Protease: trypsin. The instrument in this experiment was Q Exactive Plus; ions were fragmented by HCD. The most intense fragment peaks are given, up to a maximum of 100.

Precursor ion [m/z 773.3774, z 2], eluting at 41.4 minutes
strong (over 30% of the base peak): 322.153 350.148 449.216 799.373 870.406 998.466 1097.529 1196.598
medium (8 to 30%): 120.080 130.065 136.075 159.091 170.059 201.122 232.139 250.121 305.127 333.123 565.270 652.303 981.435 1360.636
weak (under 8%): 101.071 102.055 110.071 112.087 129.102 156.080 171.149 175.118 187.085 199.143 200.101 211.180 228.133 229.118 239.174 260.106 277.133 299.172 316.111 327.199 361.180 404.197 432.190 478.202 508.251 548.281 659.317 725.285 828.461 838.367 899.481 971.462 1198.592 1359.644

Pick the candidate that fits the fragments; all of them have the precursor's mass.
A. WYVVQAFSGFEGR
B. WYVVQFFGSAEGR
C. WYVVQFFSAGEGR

Selected: A, WYVVQAFSGFEGR. Looking at matched b and y ions, we get 15 for A, 11 for B and 11 for C.

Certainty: secure
Peaks accounted for: imm(Q) = 101.071, imm(E) = 102.055, imm(R-NH3) = 112.087, imm(F) = 120.080, imm(Y) = 136.075, imm(W) = 159.091, int(VV-CO) = 171.149, y_1 = 175.118, int(VV) = 199.143, int(QA) = 200.101, int(VQ) = 228.133, y_2 = 232.139, int(VQA) = 299.172, a_2 = 322.153, int(VVQ) = 327.199, b_2 = 350.148, y_3 = 361.180, b_3 = 449.216, y_4 = 508.251, b_4 = 548.281, y_5 = 565.270, y_6 = 652.303, b_5-NH3 = 659.317, y_7 = 799.373, y_8 = 870.406, y_9-NH3 = 981.435, y_9 = 998.466, y_10 = 1097.529, y_11 = 1196.598, y_12 = 1359.644